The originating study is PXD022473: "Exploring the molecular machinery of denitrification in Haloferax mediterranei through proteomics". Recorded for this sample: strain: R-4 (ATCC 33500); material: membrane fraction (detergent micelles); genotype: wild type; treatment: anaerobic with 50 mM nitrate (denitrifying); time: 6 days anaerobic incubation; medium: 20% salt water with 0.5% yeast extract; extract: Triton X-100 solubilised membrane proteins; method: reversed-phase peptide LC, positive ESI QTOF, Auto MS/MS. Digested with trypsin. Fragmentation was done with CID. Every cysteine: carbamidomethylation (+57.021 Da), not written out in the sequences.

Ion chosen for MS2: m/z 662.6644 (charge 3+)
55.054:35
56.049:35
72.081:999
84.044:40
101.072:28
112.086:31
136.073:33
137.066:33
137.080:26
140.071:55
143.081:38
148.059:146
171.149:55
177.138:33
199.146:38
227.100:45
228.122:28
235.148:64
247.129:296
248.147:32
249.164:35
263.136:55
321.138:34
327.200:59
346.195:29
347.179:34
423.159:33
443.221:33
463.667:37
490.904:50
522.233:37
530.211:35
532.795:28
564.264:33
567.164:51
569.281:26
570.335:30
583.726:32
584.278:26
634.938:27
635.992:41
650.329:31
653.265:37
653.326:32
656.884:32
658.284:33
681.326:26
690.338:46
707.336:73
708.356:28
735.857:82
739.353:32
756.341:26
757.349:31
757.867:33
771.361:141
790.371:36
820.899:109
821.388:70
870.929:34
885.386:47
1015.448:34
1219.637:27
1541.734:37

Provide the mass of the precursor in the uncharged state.
From (m/z − 1.00728) × 3 we get 1984.971 Da.

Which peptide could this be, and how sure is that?
YVCVPHEQLGMVGAVVVE
Confidence: 0.99

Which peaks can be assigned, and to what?
72.081 Imm-V | 84.044 Imm-E-H2O | 101.072 Imm-Q | 136.073 Imm-Y | 148.059 y1+ | 235.148 a2+ | 247.129 y2+ | 263.136 b2+ | 327.200 VGAV internal | 346.195 y3+ | 423.159 b3+ | 522.233 b4+ | 707.336 b12++ | 735.857 b13++ | 756.341 b6+ | 771.361 b14++ | 820.899 b15++ | 885.386 b7+ | 1541.734 b14+

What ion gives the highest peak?
The ion Imm-V gives the peak at m/z 72.081; it corresponds to the immonium ion of valine.

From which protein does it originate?
Halocyanin (hcp5, I3R3N3), residues 149 to 166.

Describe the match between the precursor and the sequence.
The calculated m/z equals 662.6656; accordingly, the error equals -1.9 ppm.

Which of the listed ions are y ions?
y1, y2 and y3.